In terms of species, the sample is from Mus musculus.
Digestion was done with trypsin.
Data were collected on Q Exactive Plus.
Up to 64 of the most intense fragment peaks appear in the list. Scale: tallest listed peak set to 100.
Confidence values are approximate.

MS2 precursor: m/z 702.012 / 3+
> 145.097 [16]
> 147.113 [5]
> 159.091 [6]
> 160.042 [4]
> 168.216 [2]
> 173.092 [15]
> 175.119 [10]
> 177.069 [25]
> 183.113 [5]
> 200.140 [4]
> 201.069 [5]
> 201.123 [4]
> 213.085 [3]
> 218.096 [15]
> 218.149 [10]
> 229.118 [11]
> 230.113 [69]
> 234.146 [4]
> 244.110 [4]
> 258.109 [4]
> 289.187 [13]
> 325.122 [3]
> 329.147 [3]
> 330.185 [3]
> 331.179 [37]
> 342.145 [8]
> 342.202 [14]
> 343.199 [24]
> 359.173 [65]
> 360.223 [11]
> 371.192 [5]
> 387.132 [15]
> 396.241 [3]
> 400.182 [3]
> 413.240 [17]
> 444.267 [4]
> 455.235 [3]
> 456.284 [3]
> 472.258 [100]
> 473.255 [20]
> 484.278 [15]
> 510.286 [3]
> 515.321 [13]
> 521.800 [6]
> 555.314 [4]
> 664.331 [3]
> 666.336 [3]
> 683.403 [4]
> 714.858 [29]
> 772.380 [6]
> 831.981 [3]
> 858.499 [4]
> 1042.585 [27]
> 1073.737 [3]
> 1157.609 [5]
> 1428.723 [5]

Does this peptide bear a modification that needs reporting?
Yes, it bears propionamide on C9.

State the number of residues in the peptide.
Its length is 20 residues.

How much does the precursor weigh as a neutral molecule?
Computed: 2103.014 Da. Method: (m/z − 1.00728) × 3.

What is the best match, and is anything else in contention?
TASSTLDPC[Propionamide]DPSSQKPAISK
ID confidence: probable, 90%

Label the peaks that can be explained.
y13²⁺ = 714.858, y10 = 1042.585, a2 = 145.097, internal DPC[Propionamide] = 387.132, b2 = 173.092, y5 = 515.321, y14²⁺ = 772.380, y10²⁺ = 521.800, y1 = 147.113, y11 = 1157.609, y13 = 1428.723, y8 = 858.499, y2 = 234.146, y4-NH3²⁺ = 201.123, y12²⁺ = 666.336, b4-H2O = 329.147, internal PSSQ = 400.182

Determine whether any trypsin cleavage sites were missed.
No missed cleavages.

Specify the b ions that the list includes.
b2.

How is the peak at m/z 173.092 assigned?
For m/z 173.092, the assignment is b2: the first 2 residues (TA), charge 1+.

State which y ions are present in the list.
y1, y2, y5, y8, y10, y11, y12, y13 and y14.